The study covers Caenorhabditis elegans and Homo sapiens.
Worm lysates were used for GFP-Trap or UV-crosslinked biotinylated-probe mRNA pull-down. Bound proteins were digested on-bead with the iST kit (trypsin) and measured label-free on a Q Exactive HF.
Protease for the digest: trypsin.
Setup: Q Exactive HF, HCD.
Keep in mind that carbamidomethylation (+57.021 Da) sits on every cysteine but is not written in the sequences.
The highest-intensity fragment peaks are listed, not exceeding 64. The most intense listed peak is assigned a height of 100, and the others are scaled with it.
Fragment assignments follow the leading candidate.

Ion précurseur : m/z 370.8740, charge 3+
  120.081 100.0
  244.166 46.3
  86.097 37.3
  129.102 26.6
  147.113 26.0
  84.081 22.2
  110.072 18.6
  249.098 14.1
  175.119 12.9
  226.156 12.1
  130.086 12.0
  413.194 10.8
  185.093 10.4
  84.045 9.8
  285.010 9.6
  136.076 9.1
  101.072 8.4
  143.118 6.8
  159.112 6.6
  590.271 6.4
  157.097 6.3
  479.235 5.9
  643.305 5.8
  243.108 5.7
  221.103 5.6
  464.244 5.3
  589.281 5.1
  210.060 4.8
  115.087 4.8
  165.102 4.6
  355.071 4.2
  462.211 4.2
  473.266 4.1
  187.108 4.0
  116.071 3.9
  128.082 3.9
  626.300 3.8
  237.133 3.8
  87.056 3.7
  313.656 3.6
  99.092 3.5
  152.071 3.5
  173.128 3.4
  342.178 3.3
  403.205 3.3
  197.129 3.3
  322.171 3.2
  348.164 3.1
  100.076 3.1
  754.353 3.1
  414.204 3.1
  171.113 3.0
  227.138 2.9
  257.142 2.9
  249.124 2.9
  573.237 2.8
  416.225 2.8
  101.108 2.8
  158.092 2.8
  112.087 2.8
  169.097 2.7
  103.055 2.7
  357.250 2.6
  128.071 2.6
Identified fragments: 120.08 -> imm(F) | 244.17 -> y2 | 86.10 -> imm(L/I) | 129.10 -> y1-H2O | 147.11 -> y1 | 84.08 -> imm(K-NH3) | 110.07 -> imm(H) | 226.16 -> y2-H2O | 130.09 -> y1-NH3 | 413.19 -> b3 | 84.05 -> imm(Q-NH3) | 101.07 -> imm(Q) | 479.24 -> int QHVN | 243.11 -> int NQ | 626.30 -> b5 | 237.13 -> int HV | 87.06 -> imm(N) | 313.66 -> b5 2+ | 342.18 -> int VNQ | 227.14 -> y2-NH3 | 101.11 -> imm(K) | 357.25 -> y3
Best match: FQHVNQIPK
Match confidence: firm, 99%
Molecular formula: C51H79N15O13 | Calculated mass: 1109.5982 Da | Intensity explained: 64% | Bonds covered: 5 of 8 | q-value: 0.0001 | Protein: Mitochondrial import inner membrane translocase subunit Tim21 (CELE_F32A11.1, O62198) | Protein positions: 66-74 | Taxon: Caenorhabditis elegans | Neutral mass: 1109.600 Da | Residues the ladder does not order: F1-H3, V4-N5